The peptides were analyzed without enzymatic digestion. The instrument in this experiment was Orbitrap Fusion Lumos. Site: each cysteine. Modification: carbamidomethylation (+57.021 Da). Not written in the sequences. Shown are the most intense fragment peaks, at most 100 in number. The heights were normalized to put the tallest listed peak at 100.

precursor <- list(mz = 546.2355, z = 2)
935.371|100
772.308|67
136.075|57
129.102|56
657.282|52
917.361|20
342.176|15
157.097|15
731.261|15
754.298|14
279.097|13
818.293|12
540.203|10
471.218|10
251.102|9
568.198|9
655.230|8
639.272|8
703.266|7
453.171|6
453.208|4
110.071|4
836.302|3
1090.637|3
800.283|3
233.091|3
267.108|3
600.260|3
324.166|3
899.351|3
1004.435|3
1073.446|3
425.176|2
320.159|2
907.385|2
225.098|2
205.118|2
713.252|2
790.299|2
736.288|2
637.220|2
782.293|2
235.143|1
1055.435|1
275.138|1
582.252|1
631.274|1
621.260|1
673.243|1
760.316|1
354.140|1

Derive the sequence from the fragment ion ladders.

Precursor m/z 546.2355 at 2+ works out to 1090.456 Da neutral mass.

y-ion ladder, read starting at the C-terminus, from H2O plus a proton (19.018):
y2 205.118: +186.100 = possibly S + V
y3 342.176: +137.058 = H
y4 471.218: +129.042 = E
y5 600.260: +129.042 = E
y6 657.282: +57.022 = G
y7 772.308: +115.026 = D
y8 935.371: +163.063 = Y
Intact peptide (MH+) less the final y ion: 156.09 = possibly R, or G + V

Here is the b series, read from the N-terminus and starting from a proton (1.007):
b(n) 157.097: +156.090 = possibly R, or G + V
b(n) 320.159: +163.062 = Y

From these steps alone: [156.090]YDGEEH[186.100].

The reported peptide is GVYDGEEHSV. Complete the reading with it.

The gap of 156.090 is GV, calculated 156.090.
The gap of 186.100 is SV, calculated 186.100.
Calculated mass 1090.457 Da; observed 1090.456 Da.

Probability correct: 0.99
Fragment annotation: 110.071 Imm-H, 129.102 a2, 136.075 Imm-Y, 157.097 b2, 205.118 y2, 225.098 internal HS, 251.102 internal YD-CO, 267.108 internal EH, 279.097 internal YD, 320.159 b3, 324.166 y3-H2O, 342.176 y3, 354.140 internal EHS, 453.171 internal GEEH, 453.208 y4-H2O, 471.218 y4, 582.252 y5-H2O, 600.260 y5, 639.272 y6-H2O, 657.282 y6, 754.298 y7-H2O, 772.308 y7, 917.361 y8-H2O, 935.371 y8